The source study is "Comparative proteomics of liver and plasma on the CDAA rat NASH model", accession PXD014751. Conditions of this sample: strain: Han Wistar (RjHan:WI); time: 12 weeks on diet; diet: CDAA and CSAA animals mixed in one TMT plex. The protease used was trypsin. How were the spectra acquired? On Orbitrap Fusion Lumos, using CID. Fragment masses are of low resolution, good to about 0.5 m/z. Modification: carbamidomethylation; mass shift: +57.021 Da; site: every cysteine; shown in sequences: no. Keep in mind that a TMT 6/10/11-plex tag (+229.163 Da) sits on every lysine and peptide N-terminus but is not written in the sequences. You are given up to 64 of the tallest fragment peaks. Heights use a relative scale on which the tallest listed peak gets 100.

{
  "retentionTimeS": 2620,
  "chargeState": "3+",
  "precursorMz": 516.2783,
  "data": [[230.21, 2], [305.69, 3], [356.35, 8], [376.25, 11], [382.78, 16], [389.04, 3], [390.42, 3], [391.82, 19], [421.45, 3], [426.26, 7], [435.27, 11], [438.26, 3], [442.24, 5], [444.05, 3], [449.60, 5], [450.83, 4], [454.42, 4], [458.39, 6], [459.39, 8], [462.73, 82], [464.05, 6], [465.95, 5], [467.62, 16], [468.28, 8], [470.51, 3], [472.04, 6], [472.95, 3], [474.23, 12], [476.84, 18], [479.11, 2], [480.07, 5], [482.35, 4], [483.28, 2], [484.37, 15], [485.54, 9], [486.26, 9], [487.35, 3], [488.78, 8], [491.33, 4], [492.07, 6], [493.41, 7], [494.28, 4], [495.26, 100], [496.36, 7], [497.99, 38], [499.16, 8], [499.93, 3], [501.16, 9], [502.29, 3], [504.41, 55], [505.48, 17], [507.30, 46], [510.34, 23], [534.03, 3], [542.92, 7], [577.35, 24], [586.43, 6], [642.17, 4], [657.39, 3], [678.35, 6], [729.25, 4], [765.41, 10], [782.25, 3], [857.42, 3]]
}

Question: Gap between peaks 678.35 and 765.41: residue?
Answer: The gap comes to 87.06. The residue that fits is serine (S), residue mass 87.03.

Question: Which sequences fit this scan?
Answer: DHQTASTGGSK
P(correct): 0.99

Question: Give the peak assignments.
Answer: 356.35 b4 2+ | 376.25 y1 | 382.78 b5-H2O 2+ | 391.82 b5 2+ | 435.27 b6 2+ | 476.84 b7-H2O 2+ | 482.35 b2 | 510.34 prec-H2O 3+ | 577.35 y4 | 678.35 y5 | 765.41 y6 | 782.25 b5